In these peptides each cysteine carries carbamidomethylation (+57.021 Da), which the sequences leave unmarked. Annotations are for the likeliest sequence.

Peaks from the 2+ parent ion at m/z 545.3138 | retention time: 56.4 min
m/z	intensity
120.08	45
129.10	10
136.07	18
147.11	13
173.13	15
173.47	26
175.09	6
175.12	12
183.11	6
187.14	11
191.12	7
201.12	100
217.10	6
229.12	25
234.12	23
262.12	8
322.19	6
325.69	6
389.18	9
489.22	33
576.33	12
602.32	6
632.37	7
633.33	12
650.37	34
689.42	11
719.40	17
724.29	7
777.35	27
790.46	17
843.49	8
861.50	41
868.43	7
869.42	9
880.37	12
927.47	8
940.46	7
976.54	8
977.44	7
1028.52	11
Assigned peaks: y1-H2O = 129.10, y1 = 147.11, a2 = 201.12, b2 = 229.12, y5 = 576.33, y6 = 689.42, y7 = 790.46, y8-H2O = 843.49, y8 = 861.50
Top candidate: DIATLTQTVK
Conf.: 99%
Other contenders: nothing close
Theoretical neutral mass: 1088.6077 Da
Error: +4.9 ppm
Share of listed intensity explained: 36%
Order not fixed by the main ion series: D1-I2, T6-V9

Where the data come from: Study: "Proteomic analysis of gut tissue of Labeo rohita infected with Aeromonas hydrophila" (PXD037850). The sample material stems from Labeo rohita. Sample conditions: material: intestine tissue; treatment: vehicle (PBS injection); time: 48 hours post infection. The protease here was trypsin. MS2 spectra: HCD, acquired on Orbitrap Fusion.